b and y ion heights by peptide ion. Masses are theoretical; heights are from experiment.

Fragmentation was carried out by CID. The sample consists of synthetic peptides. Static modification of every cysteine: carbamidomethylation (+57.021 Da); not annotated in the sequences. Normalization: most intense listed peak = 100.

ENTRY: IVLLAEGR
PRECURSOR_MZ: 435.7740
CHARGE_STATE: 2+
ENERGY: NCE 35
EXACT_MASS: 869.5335
# m/z (Th)	Abundance	annotation
175.119	1	y1
213.160	49	b2
232.140	28	y2
326.244	28	b3
329.698	13	y6++
361.183	13	y3
439.328	6	b4
510.365	8	b5
545.304	36	y5
639.408	3	b6
658.388	100	y6
757.457	3	y7
END

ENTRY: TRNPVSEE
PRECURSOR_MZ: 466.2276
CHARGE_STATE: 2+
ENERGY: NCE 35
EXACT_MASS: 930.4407
# m/z (Th)	Abundance	annotation
148.060	15	y1
258.156	10	b2
277.103	12	y2
284.664	1	b5++
328.180	2	b6++
364.135	62	y3
372.199	14	b3
392.701	13	b7++
560.256	10	y5
568.320	100	b5
655.352	39	b6
674.299	13	y6
784.395	41	b7
END

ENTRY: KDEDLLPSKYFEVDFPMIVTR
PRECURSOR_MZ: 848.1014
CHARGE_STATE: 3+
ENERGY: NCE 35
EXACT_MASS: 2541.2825
# m/z (Th)	Abundance	annotation
276.167	6	y2
301.145	2	b5++
357.687	5	b6++
358.710	9	y6++
373.172	5	b3
375.235	12	y3
406.213	3	b7++
432.244	5	y7++
449.729	5	b8++
488.319	23	y4
489.758	11	y8++
513.777	3	b9++
539.292	11	y9++
595.309	8	b10++
601.283	20	b5
603.813	8	y10++
619.360	11	y5
668.843	54	b11++
677.347	6	y11++
714.367	74	b6
716.412	100	y6
733.364	60	b12++
782.898	34	b13++
811.420	23	b7
822.926	38	y13++
840.412	14	b14++
863.481	58	y7
866.442	9	y14++
898.452	14	b8
913.946	52	b15++
914.969	91	y15++
962.472	9	b16++
971.511	34	y16++
978.508	72	y8
1026.547	17	b9
1028.053	29	y17++
1077.576	46	y9
1084.535	14	b18++
1085.566	17	y18++
1134.069	5	b19++
1150.088	14	y19++
1184.593	15	b20++
1189.610	8	b10
1206.619	28	y10
1207.601	49	y20++
1336.678	3	b11
1353.687	11	y11
1465.721	5	b12
1516.750	6	y12
1826.885	2	b15
END

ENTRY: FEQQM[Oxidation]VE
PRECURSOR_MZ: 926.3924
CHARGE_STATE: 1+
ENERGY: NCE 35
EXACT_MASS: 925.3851
# m/z (Th)	Abundance	annotation
277.118	2	b2
394.164	3	y3
405.177	4	b3
522.223	7	y4
533.235	9	b4
650.281	13	y5
680.271	34	b5
779.339	100	b6
END

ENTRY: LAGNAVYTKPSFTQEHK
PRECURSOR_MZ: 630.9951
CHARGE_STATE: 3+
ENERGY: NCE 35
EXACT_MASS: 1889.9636
# m/z (Th)	Abundance	annotation
185.128	2	b2
284.172	2	y2
356.193	2	b4
413.214	1	y3
427.230	4	b5
487.241	8	y8++
526.298	5	b6
541.273	2	y4
551.288	5	y9++
601.812	4	y10++
625.332	2	b12++
642.321	1	y5
683.344	50	y11++
732.878	49	y12++
768.396	22	y13++
789.389	1	y6
790.409	3	b8
804.407	1	b15++
825.418	9	y14++
853.928	100	y15++
872.936	4	b16++
876.421	1	y7
889.447	29	y16++
918.504	2	b9
973.474	8	y8
END

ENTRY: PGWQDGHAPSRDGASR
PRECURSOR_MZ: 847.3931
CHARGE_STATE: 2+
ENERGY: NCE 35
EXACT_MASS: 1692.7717
# m/z (Th)	Abundance	annotation
333.188	2	y3
341.161	3	b3
390.210	43	y4
423.215	2	y8++
425.186	1	b8++
458.733	2	y9++
469.219	4	b4
505.237	6	y5
527.263	3	y10++
555.774	100	y11++
584.246	47	b5
595.279	2	b11++
641.268	2	b6
652.792	1	b12++
677.316	3	y13++
681.303	3	b13++
716.821	3	b14++
760.337	6	b15++
770.356	10	y14++
778.327	10	b7
798.867	8	y15++
849.364	1	b8
916.460	1	y9
1053.518	2	y10
1110.540	45	y11
1189.550	9	b11
1304.577	69	b12
1432.635	1	b14
1519.667	3	b15
END

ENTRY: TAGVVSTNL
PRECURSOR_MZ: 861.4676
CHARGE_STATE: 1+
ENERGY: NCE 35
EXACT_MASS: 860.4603
# m/z (Th)	Abundance	annotation
329.182	13	b4
347.193	4	y3
428.250	100	b5
434.225	27	y4
515.282	24	b6
533.293	43	y5
616.330	27	b7
632.361	10	y6
689.383	39	y7
730.373	52	b8
760.420	9	y8
END

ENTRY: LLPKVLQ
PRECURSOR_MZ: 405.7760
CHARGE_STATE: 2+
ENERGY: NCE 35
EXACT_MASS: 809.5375
# m/z (Th)	Abundance	annotation
147.076	2	y1
227.175	2	b2
349.234	100	y6++
487.324	5	y4
551.392	3	b5
664.476	3	b6
697.461	27	y6
END

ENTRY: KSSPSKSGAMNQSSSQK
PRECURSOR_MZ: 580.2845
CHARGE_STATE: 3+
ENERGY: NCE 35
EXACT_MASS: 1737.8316
# m/z (Th)	Abundance	annotation
216.134	2	b2
303.166	1	b3
415.722	2	b9++
449.235	7	y4
519.238	2	y10++
536.267	12	y5
538.264	2	b11++
562.754	29	y11++
602.293	4	b12++
615.346	3	b6
626.801	2	y12++
645.809	3	b13++
664.326	6	y6
689.325	3	b14++
702.378	1	b7
718.844	25	y14++
732.841	2	b15++
762.360	34	y15++
778.369	10	y7
796.870	11	b16++
805.876	100	y16++
909.409	3	y8
961.477	1	b10
980.447	1	y9
1037.468	2	y10
1124.500	2	y11
1290.611	1	b13
END